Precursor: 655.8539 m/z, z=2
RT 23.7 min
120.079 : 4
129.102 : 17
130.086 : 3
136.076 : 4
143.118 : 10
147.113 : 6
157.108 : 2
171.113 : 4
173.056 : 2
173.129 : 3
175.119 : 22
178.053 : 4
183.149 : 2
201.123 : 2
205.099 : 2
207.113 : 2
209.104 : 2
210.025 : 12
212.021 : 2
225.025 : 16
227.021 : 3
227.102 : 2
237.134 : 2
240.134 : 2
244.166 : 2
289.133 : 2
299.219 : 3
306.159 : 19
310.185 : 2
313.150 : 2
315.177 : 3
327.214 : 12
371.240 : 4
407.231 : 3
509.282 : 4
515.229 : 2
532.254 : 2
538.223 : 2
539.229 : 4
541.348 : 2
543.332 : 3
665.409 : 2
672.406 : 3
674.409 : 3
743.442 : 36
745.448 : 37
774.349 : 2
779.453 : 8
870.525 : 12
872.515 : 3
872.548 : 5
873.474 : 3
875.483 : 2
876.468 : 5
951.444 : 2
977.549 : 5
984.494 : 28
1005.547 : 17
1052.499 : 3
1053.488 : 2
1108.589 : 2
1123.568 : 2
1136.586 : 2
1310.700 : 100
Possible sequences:
1) GLRPLQNPEMR, high, 99%
Modified residues: none
Precursor mass error: +0.6 ppm
Matched intensity: 51%
Protein match: Membrane protein (MELA_00894, A0A564ZGP8)
Position in protein: 551-561
Protein's organism: Candidatus Methylomirabilis
Neutral mass: 1309.693 Da
Stretches of unproven order: G1-L2, P4-L5, P8-E9
Identified fragments:
120.079 : 4 [n/a]
129.102 : 17 [n/a]
130.086 : 3 [n/a]
136.076 : 4 [n/a]
143.118 : 10 [a2]
147.113 : 6 [n/a]
157.108 : 2 [y1-H2O]
171.113 : 4 [b2]
173.056 : 2 [n/a]
173.129 : 3 [n/a]
175.119 : 22 [y1]
178.053 : 4 [n/a]
183.149 : 2 [n/a]
201.123 : 2 [n/a]
205.099 : 2 [n/a]
207.113 : 2 [n/a]
209.104 : 2 [n/a]
210.025 : 12 [n/a]
212.021 : 2 [n/a]
225.025 : 16 [n/a]
227.021 : 3 [n/a]
227.102 : 2 [n/a]
237.134 : 2 [n/a]
240.134 : 2 [n/a]
244.166 : 2 [n/a]
289.133 : 2 [y2-NH3]
299.219 : 3 [a3]
306.159 : 19 [y2]
310.185 : 2 [b3-NH3]
313.150 : 2 [n/a]
315.177 : 3 [n/a]
327.214 : 12 [b3]
371.240 : 4 [n/a]
407.231 : 3 [n/a]
509.282 : 4 [n/a]
515.229 : 2 [y4-NH3]
532.254 : 2 [y4]
538.223 : 2 [n/a]
539.229 : 4 [n/a]
541.348 : 2 [n/a]
543.332 : 3 [n/a]
665.409 : 2 [b6]
672.406 : 3 [n/a]
674.409 : 3 [n/a]
743.442 : 36 [n/a]
745.448 : 37 [n/a]
774.349 : 2 [y6]
779.453 : 8 [b7]
870.525 : 12 [n/a]
872.515 : 3 [n/a]
872.548 : 5 [n/a]
873.474 : 3 [n/a]
875.483 : 2 [n/a]
876.468 : 5 [n/a]
951.444 : 2 [n/a]
977.549 : 5 [a9]
984.494 : 28 [y8]
1005.547 : 17 [b9]
1052.499 : 3 [n/a]
1053.488 : 2 [n/a]
1108.589 : 2 [a10]
1123.568 : 2 [y9-NH3]
1136.586 : 2 [b10]
1310.700 : 100 [p]

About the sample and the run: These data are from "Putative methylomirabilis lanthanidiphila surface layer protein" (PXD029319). The sample is from Candidatus Methylomirabilis lanthanidiphila. Digestion enzyme: trypsin. The experiment used Q Exactive as its mass spectrometer.